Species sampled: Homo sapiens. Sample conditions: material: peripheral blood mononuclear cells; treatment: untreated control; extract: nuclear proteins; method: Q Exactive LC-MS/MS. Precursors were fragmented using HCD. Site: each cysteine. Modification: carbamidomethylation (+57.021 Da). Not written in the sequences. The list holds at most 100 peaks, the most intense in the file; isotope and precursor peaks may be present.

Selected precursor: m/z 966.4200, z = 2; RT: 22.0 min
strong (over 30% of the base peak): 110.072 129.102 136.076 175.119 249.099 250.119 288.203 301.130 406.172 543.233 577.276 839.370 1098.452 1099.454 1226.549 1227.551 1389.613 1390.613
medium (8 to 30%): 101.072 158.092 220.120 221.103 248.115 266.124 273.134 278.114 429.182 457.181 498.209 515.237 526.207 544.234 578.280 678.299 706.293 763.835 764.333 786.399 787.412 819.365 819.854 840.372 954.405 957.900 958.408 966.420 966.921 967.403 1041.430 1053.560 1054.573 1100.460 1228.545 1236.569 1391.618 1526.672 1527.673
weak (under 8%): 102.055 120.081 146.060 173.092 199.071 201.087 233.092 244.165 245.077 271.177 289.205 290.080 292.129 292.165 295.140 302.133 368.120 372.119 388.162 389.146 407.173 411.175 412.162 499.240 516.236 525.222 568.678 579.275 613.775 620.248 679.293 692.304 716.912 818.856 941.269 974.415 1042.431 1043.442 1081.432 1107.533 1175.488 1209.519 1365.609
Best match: NYQHYKGSDFDCELR (0.99)
Mods: only the fixed ones; Formula: C83H118N24O28S; Precursor error: -0.7 ppm; Share of listed intensity explained: 78%; Precursor neutral mass: 1930.825 Da
Annotation: immonium Q at 101.072, immonium E at 102.055, immonium H at 110.072, immonium F at 120.081, immonium Y at 136.076, y1-NH3 at 158.092, y1 at 175.119, a2 at 250.119, internal QH at 266.124, y2-NH3 at 271.177, internal HY-CO at 273.134, b2 at 278.114, y2 at 288.203, y2 13C at 289.205, internal CE at 290.080, internal YQ at 292.129, internal YK at 292.165, internal HY at 301.130, internal HY 13C at 302.133, b3-H2O at 388.162, b3-NH3 at 389.146, b3 at 406.172, b3 13C at 407.173, a4 at 515.237, a4 13C at 516.236, b4-H2O at 525.222, b4-NH3 at 526.207, b4 at 543.233, b4 13C at 544.234, y4 at 577.276, y4 13C at 578.280, y10++ at 613.775, a5 at 678.299, y5 at 692.304, b5 at 706.293, y12++ at 763.835, y12++ 13C at 764.333, y13-H2O++ at 818.856, y6 at 839.370, y6 13C at 840.372, y7 at 954.405, precursor-NH3++ at 957.900, precursor-NH3++ 13C at 958.408, precursor++ at 966.420, precursor++ 13C at 966.921, y8 at 1041.430, y8 13C at 1042.431, y8 13C2 at 1043.442, y9-NH3 at 1081.432, y9 at 1098.452, y9 13C at 1099.454, y9 13C2 at 1100.460, y10-NH3 at 1209.519, y10 at 1226.549, y10 13C at 1227.551, y10 13C2 at 1228.545, y11 at 1389.613, y11 13C at 1390.613, y11 13C2 at 1391.618, y12 at 1526.672, y12 13C at 1527.673